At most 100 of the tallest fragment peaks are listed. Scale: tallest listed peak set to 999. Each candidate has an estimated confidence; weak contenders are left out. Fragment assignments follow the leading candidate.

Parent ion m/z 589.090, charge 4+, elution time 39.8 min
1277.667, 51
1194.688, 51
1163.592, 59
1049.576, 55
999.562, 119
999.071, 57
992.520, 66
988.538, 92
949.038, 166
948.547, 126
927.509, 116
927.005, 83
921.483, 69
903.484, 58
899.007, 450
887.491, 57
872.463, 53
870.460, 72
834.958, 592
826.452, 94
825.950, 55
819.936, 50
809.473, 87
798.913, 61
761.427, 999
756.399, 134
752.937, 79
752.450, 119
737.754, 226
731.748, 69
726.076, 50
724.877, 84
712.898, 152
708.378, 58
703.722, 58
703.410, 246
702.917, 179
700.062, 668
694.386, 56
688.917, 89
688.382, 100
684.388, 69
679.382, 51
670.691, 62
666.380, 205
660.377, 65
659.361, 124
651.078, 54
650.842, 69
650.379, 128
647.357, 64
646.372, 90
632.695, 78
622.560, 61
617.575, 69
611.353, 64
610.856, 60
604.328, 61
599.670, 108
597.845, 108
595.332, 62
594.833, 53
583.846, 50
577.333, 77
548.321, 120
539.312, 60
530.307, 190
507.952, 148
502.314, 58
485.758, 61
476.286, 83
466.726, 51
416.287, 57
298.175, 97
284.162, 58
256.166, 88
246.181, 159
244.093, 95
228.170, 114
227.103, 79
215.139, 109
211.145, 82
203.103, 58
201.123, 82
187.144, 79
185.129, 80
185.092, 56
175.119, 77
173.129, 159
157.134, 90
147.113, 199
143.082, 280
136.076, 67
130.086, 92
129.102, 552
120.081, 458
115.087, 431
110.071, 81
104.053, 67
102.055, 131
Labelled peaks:
  115.087 a2
  120.081 imm. F
  129.102 y1-H2O
  130.086 y1-NH3
  143.082 b2
  147.113 y1
  157.134 AL-CO internal
  173.129 TV-CO internal
  185.092 TT-H2O internal
  185.129 AL internal
  187.144 LT-CO internal
  201.123 TV internal
  203.103 TT internal
  215.139 LT internal
  228.170 a3
  246.181 y2
  256.166 b3
  416.287 y4
  476.286 TVKF internal
  507.952 y14³⁺
  599.670 y16³⁺
  610.856 y11²⁺
  611.353 y11²⁺+i
  632.695 y17³⁺
  666.380 y18³⁺
  684.388 y12²⁺
  700.062 y19³⁺
  712.898 y13²⁺
  737.754 y20³⁺
  761.427 y14²⁺
  825.950 y15-H2O²⁺
  826.452 y15-NH3²⁺
  834.958 y15²⁺
  887.491 b17-NH3²⁺
  899.007 y16²⁺
  948.547 y17²⁺
  999.071 y18²⁺
Best match: AALTTVKFPGFSRDIVSFGLVK (confidence 99%)
Intensity explained: 59%; From protein: Iron-sulfur cluster carrier protein (Amuc_2037, B2UP76); Species: Akkermansia muciniphila; Neutral mass: 2352.331 Da; Order not fixed by the main ion series: S12-F18, G19-L20

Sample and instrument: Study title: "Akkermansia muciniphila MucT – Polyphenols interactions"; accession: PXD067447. Material from Akkermansia muciniphila ATCC BAA-835 was analysed. Recorded for this sample: strain: MucT (ATCC BAA-835); material: cells; medium: basal medium; treatment: vehicle control; time: 21 h. Proteolytic enzyme: trypsin. Instrument = Orbitrap Exploris 480; fragmentation = HCD.